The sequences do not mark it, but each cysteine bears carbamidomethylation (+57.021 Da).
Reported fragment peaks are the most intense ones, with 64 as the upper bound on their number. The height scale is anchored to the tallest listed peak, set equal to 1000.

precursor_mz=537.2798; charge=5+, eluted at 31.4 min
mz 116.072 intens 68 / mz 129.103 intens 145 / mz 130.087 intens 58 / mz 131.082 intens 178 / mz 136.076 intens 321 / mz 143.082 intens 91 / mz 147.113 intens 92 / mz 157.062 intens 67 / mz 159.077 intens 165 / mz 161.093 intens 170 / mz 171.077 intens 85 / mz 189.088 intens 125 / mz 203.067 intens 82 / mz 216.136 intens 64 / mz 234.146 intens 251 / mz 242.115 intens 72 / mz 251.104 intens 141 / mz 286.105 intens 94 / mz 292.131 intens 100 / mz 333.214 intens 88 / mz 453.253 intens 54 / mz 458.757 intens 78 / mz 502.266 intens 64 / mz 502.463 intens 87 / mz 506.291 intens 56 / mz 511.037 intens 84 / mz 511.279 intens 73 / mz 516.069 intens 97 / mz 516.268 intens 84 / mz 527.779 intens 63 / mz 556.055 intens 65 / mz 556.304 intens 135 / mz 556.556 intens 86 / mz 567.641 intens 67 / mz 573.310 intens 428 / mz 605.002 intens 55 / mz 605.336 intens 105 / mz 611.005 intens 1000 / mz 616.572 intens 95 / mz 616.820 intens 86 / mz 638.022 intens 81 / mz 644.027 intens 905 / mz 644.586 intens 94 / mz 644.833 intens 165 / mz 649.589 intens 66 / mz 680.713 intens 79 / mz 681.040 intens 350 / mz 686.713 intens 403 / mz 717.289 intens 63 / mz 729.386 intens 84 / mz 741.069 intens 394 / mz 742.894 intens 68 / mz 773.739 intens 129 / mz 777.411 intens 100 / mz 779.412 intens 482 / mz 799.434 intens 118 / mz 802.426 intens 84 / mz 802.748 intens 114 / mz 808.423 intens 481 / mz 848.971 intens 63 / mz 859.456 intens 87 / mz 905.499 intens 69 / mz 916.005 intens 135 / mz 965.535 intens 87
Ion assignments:
147.113,y1 +K
234.146,y2 +S
333.214,y3 +V
905.499,y8
453.253,y8^2
859.456,y15^2
573.310,y15^3
916.005,y16^2 +I
611.005,y16^3
965.535,y17^2 +V
644.027,y17^3
686.713,y18^3 +Q
741.069,y19^3 +Y
779.412,y20^3 +D
808.423,y21^3 +S
159.077,b2 +AS
129.103,y1-18
130.087,y1-17
216.136,y2-18
242.115,b3-18
131.082,a2
161.093,int ST-28
171.077,int ST-18
189.088,int ST
203.067,int SD
292.131,int YQ
136.076,imm Y
ID: ASTSDYQVISDRQTPKKDESLVSK, probability 99%
Modifications: none
Monoisotopic mass: 2681.3508 Da
Mass error: +4.4 ppm
Matched intensity: 65%
Protein: Nucleoporin NUP35 (NUP35, Q8NFH5)
Position in protein: 295-318
Observed mass: 2681.363 Da
Order not fixed by the main ion series: A1-S2, S10-K16, K17-L21

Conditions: Origin (species): Homo sapiens. Digestion was done with trypsin. How were the ions fragmented? By HCD.